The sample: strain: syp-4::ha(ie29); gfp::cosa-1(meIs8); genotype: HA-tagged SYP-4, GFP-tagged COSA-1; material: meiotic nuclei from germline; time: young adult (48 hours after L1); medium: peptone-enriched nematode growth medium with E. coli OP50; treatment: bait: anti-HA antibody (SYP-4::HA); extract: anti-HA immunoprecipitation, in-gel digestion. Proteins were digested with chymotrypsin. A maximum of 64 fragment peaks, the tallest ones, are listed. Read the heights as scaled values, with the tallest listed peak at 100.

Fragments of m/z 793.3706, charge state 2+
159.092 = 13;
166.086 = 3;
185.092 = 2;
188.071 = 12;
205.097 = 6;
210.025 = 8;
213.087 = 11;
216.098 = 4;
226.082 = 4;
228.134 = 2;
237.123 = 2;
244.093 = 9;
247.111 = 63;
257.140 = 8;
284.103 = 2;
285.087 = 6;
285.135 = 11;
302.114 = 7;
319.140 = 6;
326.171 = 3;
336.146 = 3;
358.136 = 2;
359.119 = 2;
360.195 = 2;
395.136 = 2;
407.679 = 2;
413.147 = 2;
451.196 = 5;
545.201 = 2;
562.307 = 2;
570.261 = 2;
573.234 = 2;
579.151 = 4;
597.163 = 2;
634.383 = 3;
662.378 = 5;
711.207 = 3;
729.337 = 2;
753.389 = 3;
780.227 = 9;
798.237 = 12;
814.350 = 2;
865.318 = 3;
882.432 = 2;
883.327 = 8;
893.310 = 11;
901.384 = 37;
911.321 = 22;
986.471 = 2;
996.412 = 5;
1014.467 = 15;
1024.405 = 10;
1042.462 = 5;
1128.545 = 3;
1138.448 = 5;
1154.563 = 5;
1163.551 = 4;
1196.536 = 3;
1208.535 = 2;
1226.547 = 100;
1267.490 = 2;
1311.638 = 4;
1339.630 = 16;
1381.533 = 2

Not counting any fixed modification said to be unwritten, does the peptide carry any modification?
Yes. Modification(s): carbamidomethylation on C3.

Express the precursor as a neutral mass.
Taking the proton mass 1.00728 off the m/z and then multiplying by 2 gives 1584.727 Da.

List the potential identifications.
SPC(cam)EVRGDIPDLPM
Assignment confidence: almost certain

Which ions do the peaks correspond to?
1226.547 is b(11), 247.111 is y(2), 901.384 is b(8), 1339.630 is b(12), 1014.467 is b(9), 213.087 is int. PD, 451.196 is b(8)++, 1311.638 is a(12), 326.171 is int. DIP, 185.092 is b(2), 986.471 is a(9), 729.337 is b(6), 1208.535 is b(11)-H2O, 360.195 is y(3), 573.234 is b(5)

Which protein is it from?
Mitochondrial-processing peptidase subunit beta (mppb-1, Q23295), residues 250 to 263.

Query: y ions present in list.
y2 and y3.